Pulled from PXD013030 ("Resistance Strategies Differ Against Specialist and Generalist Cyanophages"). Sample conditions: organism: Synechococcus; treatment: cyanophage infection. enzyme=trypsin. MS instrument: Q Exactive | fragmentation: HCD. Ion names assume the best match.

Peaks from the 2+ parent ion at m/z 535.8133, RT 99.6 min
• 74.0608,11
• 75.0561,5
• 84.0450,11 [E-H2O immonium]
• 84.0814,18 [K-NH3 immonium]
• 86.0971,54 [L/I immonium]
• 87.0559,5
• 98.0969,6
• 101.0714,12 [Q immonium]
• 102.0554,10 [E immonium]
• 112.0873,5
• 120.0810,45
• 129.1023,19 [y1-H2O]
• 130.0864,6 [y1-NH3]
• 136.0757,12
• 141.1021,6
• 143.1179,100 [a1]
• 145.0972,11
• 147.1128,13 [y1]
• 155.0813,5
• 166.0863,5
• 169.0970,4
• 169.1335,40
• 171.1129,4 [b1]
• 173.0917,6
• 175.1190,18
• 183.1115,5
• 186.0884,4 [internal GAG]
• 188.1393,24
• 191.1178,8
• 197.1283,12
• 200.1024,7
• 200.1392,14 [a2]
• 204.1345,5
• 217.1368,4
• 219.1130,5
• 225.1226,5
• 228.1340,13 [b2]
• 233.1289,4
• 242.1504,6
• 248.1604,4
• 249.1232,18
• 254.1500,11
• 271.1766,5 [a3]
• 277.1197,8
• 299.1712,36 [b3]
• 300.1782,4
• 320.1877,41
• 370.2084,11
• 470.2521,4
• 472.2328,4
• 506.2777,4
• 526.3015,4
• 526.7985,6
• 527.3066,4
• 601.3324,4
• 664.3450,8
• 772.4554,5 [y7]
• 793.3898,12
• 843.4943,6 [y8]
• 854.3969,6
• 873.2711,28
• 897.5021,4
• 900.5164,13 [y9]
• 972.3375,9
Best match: [+57.0215]-IGAGVQLVEK, toss-up